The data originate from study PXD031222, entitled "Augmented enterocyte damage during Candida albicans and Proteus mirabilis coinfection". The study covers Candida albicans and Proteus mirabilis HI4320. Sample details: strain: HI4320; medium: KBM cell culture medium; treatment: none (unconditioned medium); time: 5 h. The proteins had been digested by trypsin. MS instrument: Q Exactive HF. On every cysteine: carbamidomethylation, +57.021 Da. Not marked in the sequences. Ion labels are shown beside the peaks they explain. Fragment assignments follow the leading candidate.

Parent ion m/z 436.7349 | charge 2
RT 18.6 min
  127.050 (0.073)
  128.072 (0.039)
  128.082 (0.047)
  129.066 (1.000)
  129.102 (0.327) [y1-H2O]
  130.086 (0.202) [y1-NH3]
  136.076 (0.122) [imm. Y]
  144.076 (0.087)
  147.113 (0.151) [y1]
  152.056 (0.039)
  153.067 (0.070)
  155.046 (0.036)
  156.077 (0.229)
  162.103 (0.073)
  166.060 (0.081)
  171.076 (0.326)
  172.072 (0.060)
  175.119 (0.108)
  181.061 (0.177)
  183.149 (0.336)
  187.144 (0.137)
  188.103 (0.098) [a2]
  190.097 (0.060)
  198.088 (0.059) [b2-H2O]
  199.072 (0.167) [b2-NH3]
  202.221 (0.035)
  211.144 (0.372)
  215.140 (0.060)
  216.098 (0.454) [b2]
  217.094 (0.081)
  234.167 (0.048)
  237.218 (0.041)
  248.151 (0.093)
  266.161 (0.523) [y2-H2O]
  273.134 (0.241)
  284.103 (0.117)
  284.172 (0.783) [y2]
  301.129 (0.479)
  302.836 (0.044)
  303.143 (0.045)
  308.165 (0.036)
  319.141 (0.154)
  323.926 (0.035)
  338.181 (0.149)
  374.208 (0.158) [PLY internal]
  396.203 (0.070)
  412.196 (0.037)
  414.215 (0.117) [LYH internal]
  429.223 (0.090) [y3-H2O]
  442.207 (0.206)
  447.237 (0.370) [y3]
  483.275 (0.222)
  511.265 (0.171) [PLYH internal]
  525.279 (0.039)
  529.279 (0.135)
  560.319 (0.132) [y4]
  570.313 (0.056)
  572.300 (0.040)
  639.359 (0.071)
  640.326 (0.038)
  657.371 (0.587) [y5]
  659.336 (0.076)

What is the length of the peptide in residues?
Residue count: 7.

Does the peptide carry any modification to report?
None.

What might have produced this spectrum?
  TNPLYHK, almost certain

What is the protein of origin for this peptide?
Aspartate carbamoyltransferase catalytic subunit (pyrB, B4F2M2, Proteus mirabilis), residues 2 to 8.

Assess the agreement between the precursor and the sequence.
Since the calculated m/z is 436.7349, the error works out to +0.1 ppm.

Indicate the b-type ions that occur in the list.
b2.

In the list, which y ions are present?
y1, y2, y3, y4 and y5.